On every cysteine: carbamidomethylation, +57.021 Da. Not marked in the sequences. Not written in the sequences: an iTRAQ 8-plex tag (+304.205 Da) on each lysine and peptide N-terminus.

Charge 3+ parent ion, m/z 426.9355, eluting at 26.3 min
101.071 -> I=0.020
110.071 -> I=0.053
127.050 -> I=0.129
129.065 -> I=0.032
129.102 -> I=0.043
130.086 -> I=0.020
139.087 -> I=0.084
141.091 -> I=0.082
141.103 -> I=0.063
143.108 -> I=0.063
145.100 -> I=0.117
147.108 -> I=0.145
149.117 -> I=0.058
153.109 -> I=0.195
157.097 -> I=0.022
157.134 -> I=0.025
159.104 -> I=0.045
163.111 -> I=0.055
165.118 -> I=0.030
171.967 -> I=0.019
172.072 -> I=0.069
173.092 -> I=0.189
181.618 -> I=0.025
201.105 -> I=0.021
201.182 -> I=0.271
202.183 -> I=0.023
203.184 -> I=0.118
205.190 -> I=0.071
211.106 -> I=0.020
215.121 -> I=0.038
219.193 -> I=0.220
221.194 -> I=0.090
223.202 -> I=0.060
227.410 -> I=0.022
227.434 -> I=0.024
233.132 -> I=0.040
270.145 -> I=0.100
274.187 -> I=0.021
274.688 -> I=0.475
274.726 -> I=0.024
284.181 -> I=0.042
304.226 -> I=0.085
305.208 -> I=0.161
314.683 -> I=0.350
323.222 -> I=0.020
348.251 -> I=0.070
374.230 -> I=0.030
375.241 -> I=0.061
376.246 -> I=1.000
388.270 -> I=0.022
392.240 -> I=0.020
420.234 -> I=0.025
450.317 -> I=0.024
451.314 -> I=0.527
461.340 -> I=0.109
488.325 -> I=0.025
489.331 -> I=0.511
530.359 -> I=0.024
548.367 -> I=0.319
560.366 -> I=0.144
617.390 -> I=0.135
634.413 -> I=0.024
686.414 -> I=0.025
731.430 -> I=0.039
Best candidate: ALAGNPK
Confidence: firm
Modifications: only the fixed ones | Calculated monoisotopic mass: 1277.7917 Da | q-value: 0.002 | Protein's organism: Capra hircus | Neutral mass: 1277.785 Da
Matched peaks: int AG-CO = 101.071, int AG = 129.065, int GN = 172.072, y2++ = 274.688, tag ion = 305.208, a1+ = 348.251, b1+ = 376.246, y1+ = 451.314, a2+ = 461.340, b2+ = 489.331, y2-H2O+ = 530.359, y2+ = 548.367, b3+ = 560.366, b4+ = 617.390, b5+ = 731.430

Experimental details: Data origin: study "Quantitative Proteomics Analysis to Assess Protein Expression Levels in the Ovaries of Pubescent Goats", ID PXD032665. This sample is of Capra hircus origin. Digested with trypsin. Spectrometer: Q Exactive HF.